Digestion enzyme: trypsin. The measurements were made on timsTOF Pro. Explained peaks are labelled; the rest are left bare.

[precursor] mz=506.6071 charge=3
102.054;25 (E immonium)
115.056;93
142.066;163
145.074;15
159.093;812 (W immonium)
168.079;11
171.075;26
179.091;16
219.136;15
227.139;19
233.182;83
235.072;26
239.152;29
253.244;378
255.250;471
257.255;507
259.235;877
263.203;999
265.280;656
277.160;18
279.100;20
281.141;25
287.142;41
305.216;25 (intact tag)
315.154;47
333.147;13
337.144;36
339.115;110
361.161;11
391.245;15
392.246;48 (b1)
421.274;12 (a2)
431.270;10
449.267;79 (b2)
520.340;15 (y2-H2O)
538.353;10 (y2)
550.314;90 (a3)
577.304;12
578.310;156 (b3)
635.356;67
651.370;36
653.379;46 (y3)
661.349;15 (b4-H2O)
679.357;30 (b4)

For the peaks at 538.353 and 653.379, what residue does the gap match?
Spacing 115.026 -> aspartate (D), residue mass 115.027.

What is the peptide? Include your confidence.
(tmtpro)-SGETWDSK(tmtpro) - 0.99